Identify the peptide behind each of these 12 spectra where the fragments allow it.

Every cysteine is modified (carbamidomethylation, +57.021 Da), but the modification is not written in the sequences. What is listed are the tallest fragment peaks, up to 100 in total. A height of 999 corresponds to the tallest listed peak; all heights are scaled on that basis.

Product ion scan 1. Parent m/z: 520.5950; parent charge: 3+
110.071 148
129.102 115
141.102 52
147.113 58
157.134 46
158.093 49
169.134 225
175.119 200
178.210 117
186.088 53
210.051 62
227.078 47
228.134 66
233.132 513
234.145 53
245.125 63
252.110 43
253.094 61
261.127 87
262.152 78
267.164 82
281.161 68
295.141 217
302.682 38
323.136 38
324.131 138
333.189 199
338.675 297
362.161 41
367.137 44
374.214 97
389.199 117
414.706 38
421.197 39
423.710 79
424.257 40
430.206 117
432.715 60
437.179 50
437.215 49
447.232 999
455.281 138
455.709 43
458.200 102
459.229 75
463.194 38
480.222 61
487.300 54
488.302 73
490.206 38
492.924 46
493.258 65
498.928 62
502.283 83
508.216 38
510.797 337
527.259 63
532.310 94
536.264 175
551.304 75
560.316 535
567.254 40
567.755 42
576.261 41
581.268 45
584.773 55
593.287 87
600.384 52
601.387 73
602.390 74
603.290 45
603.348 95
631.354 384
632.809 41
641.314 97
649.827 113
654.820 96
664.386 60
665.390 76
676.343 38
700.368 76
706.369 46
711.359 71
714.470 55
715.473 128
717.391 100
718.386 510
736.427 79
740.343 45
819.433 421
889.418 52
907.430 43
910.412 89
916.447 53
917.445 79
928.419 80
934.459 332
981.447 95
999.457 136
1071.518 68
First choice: M(+15.99)IINHN(+0.98)TSAINASR isolated at M+1 99%
Peaks accounted for: y1 at 175.119, y2 at 262.152, y3 at 333.189, y4 at 447.232, y5 at 560.316, y6 at 631.354, y7 at 718.386, y8 at 819.433, y9 at 934.459, y10 at 1071.518, y10++ at 536.264, y11++ at 593.287, y12++ at 649.827, y13++ at 706.369, b2 at 261.127, b3 at 374.214, b6 at 740.343, b7++ at 421.197, b8 at 928.419, b9 at 999.457, y1-NH3 at 158.093, y2-NH3 at 245.125, y4-NH3 at 430.206, y7-H2O at 700.368, y9-H2O at 916.447, y10-H2O++ at 527.259, y11-NH3++ at 584.773, y12-NH3++ at 641.314, b4-CH4SO at 424.257, b6-CH4SO at 676.343, b6-NH3++ at 362.161, b8-H2O at 910.412, b8-H2O++ at 455.709, b9-H2O at 981.447, a2 at 233.132, prec-CH4SO+++ at 498.928, internal NA at 186.088, internal IN at 228.134, internal NH at 252.110, internal HN(+0.98) at 253.094, internal NHN(+0.98) at 367.137, internal INHN(+0.98) at 480.222, immonium H at 110.071, y9-H2O isotope at 917.445

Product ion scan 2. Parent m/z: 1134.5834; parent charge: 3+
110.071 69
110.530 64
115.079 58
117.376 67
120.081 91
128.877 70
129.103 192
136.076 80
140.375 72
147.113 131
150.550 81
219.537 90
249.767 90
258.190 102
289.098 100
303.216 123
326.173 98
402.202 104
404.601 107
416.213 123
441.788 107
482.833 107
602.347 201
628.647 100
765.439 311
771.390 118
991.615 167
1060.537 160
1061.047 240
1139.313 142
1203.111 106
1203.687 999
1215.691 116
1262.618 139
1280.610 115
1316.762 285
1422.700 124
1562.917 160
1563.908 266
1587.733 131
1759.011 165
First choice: unidentified

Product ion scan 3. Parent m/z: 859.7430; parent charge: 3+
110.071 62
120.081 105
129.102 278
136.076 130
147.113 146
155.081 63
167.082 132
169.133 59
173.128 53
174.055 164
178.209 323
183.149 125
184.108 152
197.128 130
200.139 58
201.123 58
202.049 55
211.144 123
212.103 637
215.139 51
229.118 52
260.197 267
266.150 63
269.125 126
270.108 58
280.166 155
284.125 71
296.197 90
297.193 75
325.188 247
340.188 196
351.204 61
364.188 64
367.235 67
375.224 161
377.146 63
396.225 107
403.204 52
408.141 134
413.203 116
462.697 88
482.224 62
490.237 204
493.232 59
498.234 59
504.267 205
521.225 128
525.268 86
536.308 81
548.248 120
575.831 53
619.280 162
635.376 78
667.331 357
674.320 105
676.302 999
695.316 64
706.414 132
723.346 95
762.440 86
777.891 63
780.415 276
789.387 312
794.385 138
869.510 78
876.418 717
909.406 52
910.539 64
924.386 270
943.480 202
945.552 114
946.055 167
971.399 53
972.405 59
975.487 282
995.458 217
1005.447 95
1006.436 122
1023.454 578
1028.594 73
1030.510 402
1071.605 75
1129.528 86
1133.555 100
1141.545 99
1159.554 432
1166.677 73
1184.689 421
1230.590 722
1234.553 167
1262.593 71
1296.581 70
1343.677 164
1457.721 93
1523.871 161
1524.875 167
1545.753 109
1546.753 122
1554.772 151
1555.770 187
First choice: unknown

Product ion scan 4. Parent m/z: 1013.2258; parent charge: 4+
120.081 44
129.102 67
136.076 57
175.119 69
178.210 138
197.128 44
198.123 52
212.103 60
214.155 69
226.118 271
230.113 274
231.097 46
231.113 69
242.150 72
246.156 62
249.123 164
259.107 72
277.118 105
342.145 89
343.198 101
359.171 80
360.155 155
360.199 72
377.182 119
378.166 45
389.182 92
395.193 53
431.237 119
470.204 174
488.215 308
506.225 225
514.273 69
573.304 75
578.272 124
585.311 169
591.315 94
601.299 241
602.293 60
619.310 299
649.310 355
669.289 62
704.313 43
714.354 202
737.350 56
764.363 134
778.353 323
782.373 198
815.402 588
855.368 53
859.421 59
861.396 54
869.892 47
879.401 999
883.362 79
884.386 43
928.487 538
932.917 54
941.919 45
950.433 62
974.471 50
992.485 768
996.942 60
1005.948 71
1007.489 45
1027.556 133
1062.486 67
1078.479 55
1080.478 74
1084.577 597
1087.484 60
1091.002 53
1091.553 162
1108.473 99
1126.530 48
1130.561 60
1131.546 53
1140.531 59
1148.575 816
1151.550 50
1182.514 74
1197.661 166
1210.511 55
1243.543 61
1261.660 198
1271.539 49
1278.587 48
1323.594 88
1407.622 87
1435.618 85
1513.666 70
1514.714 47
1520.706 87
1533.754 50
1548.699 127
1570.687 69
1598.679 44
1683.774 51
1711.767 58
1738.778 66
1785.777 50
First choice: EFTQIYPQPSW(+15.99)VEHDPTEIW(+15.99)GSQLGVITEAM(+15.99)ANAR isolated at M+1 50%; else EFTQIYPQPSW(+15.99)VEHDPTEIW(+15.99)GSQ(+0.98)LGVITEAM(+15.99)ANAR 20%; else EFTQIYPQ(+0.98)PSW(+15.99)VEHDPTEIW(+15.99)GSQLGVITEAM(+15.99)ANAR 15%
The 1 Da shift has two readings: isotope or deamidation.
Peaks accounted for, taking the likeliest candidate: y1 at 175.119, y2 at 246.156, y3 at 360.199, y4 at 431.237, y5 at 578.272, y6 at 649.310, y7 at 778.353, y9 at 992.485, y10 at 1091.553, y11 at 1148.575, y12 at 1261.660, b2 at 277.118, b3 at 378.166, b4 at 506.225, b5 at 619.310, b6 at 782.373, b8 at 1007.489, y5-CH4SO at 514.273, y6-CH4SO at 585.311, y7-CH4SO at 714.354, y8-CH4SO at 815.402, y9-CH4SO at 928.487, y9-H2O at 974.471, y10-CH4SO at 1027.556, y11-CH4SO at 1084.577, y11-H2O at 1130.561, y11-NH3 at 1131.546, y12-CH4SO at 1197.661, y16-H2O++ at 859.421, b2-H2O at 259.107, b3-H2O at 360.155, b4-H2O at 488.215, b5-H2O at 601.299, b6-H2O at 764.363, b26-NH3++ at 1520.706, a2 at 249.123, a5 at 591.315, internal PQ-CO at 198.123, internal TQ-H2O at 212.103, internal QI-CO at 214.155, internal PQ at 226.118, internal TQ at 230.113, internal TE at 231.097, internal QI at 242.150, internal TQI at 343.198, internal FTQ-H2O at 359.171, internal FTQ at 377.182, internal YPQ at 389.182, immonium F at 120.081, immonium Y at 136.076, internal TQ isotope at 231.113, b5-H2O isotope at 602.293

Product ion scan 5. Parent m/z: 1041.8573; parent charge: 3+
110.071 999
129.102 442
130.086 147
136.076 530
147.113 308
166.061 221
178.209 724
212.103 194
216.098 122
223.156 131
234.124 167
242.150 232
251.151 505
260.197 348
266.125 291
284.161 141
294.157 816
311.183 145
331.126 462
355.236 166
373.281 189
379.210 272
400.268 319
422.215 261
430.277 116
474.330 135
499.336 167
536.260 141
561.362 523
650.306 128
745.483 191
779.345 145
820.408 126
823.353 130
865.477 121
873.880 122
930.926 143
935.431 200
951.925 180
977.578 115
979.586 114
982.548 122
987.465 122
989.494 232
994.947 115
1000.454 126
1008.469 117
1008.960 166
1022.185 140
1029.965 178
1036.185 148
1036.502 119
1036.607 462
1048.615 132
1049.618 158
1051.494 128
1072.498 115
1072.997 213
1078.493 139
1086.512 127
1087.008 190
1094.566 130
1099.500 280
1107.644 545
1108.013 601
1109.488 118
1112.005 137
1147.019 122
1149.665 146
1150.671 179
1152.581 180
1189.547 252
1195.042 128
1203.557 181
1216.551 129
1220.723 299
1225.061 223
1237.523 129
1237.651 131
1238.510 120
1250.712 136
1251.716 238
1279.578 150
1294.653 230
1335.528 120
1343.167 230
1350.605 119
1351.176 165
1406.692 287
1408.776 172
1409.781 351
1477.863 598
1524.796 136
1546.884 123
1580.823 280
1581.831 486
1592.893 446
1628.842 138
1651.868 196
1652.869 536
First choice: not identified

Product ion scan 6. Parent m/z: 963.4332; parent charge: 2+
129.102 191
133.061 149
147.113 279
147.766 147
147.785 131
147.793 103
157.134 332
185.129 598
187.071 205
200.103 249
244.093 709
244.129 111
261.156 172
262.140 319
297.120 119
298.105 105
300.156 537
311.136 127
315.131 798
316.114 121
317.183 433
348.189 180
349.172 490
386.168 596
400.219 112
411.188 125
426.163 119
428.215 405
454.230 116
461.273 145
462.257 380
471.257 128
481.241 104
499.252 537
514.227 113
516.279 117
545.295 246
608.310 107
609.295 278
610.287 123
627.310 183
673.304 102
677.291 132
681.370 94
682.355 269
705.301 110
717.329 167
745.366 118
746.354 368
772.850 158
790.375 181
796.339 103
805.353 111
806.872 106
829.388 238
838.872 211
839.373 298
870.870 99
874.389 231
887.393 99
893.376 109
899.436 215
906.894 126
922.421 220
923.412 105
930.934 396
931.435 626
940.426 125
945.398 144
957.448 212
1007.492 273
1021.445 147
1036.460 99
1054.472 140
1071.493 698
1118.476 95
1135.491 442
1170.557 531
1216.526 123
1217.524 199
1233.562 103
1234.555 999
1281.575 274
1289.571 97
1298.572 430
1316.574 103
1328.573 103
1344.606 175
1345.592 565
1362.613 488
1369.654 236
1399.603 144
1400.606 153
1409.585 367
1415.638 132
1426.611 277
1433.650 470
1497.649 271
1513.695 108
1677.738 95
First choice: no reliable match

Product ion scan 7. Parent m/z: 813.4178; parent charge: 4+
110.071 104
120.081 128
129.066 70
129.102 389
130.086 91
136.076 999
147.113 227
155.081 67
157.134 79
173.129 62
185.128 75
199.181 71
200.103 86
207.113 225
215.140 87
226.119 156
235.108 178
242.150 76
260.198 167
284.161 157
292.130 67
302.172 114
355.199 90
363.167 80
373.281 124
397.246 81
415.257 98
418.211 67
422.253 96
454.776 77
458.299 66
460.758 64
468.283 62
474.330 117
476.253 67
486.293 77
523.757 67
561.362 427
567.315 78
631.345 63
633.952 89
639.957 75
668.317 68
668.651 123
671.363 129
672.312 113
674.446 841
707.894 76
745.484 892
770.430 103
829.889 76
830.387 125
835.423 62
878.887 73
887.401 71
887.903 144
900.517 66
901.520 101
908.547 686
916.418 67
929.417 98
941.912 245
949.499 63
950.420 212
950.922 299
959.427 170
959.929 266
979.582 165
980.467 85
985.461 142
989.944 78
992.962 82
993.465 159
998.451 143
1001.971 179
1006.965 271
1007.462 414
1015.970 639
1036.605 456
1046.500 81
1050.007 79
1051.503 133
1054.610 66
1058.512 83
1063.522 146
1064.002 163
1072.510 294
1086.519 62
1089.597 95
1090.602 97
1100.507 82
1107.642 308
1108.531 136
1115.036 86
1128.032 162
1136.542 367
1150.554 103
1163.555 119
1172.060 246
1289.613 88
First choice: (+42.01)-KIHQNN(+0.98)GLDTENNHN(+0.98)GSLLAGAYAISTLIK 55%; else (+42.01)-KIHQNN(+0.98)GLDTEN(+0.98)NHNGSLLAGAYAISTLIK 15%; else (+42.01)-KIHQN(+0.98)NGLDTENNHN(+0.98)GSLLAGAYAISTLIK 10%; else (+42.01)-KIHQNN(+0.98)GLDTENN(+0.98)HNGSLLAGAYAISTLIK 10%
The site of the modification is ambiguous.
Peaks accounted for, taking the likeliest candidate: y1 at 147.113, y2 at 260.198, y3 at 373.281, y4 at 474.330, y5 at 561.362, y6 at 674.446, y7 at 745.484, y8 at 908.547, y8++ at 454.776, y9 at 979.582, y10 at 1036.605, y11 at 1107.642, b7++ at 418.211, b9 at 1063.522, b14++ at 829.889, b15++ at 887.401, b17++ at 959.427, b17+++ at 639.957, b18++ at 1015.970, b19++ at 1072.510, b21++ at 1136.542, b22++ at 1172.060, y1-H2O at 129.102, y1-NH3 at 130.086, y11-NH3 at 1090.602, b9-NH3 at 1046.500, b9-NH3++ at 523.757, b15-NH3++ at 878.887, b17-H2O++ at 950.420, b17-NH3++ at 950.922, b18-H2O++ at 1006.965, b18-NH3++ at 1007.462, b19-NH3++ at 1064.002, b21-NH3++ at 1128.032, b22-NH3++ at 1163.555, internal AG at 129.066, internal LA-CO at 157.134, internal LA at 185.128, internal AGA at 200.103, internal AY-CO at 207.113, internal TL at 215.140, internal AY at 235.108, internal LAG at 242.150, internal IST-H2O at 284.161, internal GAY at 292.130, internal IST at 302.172, internal AGAY at 363.167, internal ISTL at 415.257, immonium H at 110.071, immonium Y at 136.076, b14++ isotope at 830.387, b15++ isotope at 887.903, b17++ isotope at 959.929

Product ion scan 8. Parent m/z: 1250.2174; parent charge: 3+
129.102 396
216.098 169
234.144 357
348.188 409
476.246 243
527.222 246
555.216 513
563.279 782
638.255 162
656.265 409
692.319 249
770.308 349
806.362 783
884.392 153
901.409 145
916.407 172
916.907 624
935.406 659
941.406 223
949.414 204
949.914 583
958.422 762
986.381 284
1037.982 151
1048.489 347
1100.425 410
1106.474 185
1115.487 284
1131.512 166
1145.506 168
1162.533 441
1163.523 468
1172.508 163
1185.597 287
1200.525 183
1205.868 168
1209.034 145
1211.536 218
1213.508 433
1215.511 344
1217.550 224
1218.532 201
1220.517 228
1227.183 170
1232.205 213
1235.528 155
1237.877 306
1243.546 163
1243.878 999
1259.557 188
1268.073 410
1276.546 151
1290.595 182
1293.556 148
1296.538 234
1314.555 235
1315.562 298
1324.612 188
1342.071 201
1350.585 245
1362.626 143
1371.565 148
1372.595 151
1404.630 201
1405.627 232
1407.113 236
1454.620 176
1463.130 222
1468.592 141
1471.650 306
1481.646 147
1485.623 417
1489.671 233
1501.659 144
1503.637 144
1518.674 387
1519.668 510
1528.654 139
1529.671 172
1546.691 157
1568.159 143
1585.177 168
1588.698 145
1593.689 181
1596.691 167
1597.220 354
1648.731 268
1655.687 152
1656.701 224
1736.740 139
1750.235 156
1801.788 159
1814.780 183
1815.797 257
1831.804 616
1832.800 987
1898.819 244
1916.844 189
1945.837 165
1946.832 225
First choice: no confident match

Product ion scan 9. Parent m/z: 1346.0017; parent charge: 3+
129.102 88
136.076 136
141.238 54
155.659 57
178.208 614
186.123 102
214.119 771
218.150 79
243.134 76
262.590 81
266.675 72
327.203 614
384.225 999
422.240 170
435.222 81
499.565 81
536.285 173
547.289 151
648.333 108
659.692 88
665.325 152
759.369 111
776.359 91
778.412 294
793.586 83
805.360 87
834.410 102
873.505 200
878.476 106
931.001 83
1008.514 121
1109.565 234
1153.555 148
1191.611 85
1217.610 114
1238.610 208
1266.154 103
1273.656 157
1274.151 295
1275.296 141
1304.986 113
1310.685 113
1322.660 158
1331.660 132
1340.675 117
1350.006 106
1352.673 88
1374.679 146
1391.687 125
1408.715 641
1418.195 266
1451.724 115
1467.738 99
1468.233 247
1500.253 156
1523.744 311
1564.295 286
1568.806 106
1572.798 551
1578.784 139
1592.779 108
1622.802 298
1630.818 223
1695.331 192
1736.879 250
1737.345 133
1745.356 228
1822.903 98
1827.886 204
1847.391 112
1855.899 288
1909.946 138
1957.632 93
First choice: (+42.01)-GILGYTEDPIVSSDIKGN(+0.98)SHSSIVDGLETMVLENGFAK 55%; else (+42.01)-GILGYTEDPIVSSDIKGNSHSSIVDGLETMVLENGFAK isolated at M+1 40%
The 1 Da shift has two readings: isotope or deamidation.
Peaks accounted for, taking the likeliest candidate: y2 at 218.150, y4 at 422.240, y5 at 536.285, y6 at 665.325, y7 at 778.412, y9 at 1008.514, y10 at 1109.565, y11 at 1238.610, y13 at 1408.715, y14 at 1523.744, y15 at 1622.802, y17 at 1822.903, y18 at 1909.946, y22++ at 1153.555, y23++ at 1217.610, y24++ at 1274.151, y25++ at 1331.660, y28++ at 1468.233, y31++ at 1630.818, y32++ at 1695.331, y35++ at 1855.899, y36+++ at 1275.296, b13 at 1374.679, y1-H2O at 129.102, y13-NH3 at 1391.687, y25-H2O++ at 1322.660, y30-H2O++ at 1564.295, y33-NH3++ at 1737.345, y35-NH3++ at 1847.391, b35-NH3++ at 1827.886, internal KG at 186.123, internal LE at 243.134, internal LGYT at 435.222, immonium Y at 136.076

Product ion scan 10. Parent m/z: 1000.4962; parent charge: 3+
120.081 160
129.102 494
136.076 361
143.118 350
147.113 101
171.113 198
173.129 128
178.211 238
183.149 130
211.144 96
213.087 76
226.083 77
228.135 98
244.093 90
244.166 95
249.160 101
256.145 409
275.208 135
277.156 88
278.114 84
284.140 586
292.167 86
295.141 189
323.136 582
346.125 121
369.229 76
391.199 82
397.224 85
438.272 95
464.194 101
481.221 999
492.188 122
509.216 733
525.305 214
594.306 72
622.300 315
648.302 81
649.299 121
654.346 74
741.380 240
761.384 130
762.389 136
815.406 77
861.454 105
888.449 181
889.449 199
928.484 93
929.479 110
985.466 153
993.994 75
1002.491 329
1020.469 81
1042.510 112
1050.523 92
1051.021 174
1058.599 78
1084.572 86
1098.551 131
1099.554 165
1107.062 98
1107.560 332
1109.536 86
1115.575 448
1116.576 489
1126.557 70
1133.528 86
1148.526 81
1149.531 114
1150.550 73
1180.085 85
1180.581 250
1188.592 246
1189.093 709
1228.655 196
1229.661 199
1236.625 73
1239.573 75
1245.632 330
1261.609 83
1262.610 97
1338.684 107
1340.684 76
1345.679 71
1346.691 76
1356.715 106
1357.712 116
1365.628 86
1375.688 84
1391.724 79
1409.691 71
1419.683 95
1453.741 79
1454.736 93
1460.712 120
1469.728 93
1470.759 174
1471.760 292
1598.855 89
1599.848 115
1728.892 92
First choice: no reliable match

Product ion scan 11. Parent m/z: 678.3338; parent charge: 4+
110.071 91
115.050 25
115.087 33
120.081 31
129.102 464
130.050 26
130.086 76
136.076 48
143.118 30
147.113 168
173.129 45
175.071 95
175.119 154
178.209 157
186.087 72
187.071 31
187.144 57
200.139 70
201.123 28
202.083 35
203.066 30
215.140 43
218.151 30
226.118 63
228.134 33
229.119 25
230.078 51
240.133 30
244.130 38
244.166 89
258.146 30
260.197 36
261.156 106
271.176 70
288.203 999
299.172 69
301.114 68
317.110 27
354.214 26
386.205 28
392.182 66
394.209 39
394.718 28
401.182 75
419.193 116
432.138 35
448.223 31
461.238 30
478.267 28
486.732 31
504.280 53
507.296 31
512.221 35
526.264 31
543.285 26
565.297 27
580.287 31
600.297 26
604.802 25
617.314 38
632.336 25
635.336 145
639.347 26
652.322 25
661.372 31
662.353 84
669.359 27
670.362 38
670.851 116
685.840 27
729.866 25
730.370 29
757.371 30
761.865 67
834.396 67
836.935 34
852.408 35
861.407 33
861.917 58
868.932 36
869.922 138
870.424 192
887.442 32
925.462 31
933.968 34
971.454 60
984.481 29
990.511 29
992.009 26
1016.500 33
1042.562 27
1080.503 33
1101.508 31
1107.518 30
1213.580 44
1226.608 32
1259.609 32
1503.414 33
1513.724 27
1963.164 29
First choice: DSNN(+0.98)ANILKPQSNVLEHSDQKDNK isolated at M+1 75%; else DSNNAN(+0.98)ILKPQSNVLEHSDQKDNK isolated at M+1 10%; else anything else 15%
Peaks accounted for, taking the likeliest candidate: y1 at 147.113, y2 at 261.156, y4 at 504.280, y5 at 632.336, y7 at 834.396, y10 at 1213.580, y13 at 1513.724, y13++ at 757.371, y15+++ at 580.287, y16++ at 933.968, y17++ at 990.511, b2 at 203.066, b3 at 317.110, b4 at 432.138, y1-H2O at 129.102, y1-NH3 at 130.086, y2-NH3 at 244.130, y16-NH3++ at 925.462, a2 at 175.071, internal ANI at 299.172, internal NN(+0.98)A at 301.114, internal KPQ at 354.214, internal PQSNV at 526.264, internal PQSNVL at 639.347, immonium H at 110.071

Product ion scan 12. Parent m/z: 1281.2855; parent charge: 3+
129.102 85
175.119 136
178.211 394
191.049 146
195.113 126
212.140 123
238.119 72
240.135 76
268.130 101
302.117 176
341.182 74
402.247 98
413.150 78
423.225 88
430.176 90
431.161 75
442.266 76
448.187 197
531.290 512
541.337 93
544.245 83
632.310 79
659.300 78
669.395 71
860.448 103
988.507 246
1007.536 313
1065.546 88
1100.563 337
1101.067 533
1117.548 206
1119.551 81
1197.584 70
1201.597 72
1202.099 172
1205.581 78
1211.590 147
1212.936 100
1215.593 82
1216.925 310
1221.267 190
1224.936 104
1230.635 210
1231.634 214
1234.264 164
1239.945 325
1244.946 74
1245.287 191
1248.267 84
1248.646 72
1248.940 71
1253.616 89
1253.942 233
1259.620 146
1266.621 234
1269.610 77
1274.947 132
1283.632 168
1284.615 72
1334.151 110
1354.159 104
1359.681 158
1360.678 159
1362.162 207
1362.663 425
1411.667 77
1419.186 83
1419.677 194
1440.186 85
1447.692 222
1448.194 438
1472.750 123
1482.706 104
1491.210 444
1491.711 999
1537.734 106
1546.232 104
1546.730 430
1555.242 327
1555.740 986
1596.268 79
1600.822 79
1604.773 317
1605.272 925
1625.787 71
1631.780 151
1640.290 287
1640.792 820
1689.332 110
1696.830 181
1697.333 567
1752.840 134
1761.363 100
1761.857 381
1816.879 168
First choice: not identified

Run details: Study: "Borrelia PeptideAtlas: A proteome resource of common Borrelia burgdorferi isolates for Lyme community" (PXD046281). The sample was obtained from Borreliella burgdorferi. Proteome resource for common Borrelia burgdorferi isolates, built from total proteome, secretome and membrane proteome datasets of laboratory and infective isolates grown under different conditions. These runs cover B31 in stationary phase, surface-biotinylated membrane proteome of B31-5A4, and a high pH fractionated total proteome of B31-5A4. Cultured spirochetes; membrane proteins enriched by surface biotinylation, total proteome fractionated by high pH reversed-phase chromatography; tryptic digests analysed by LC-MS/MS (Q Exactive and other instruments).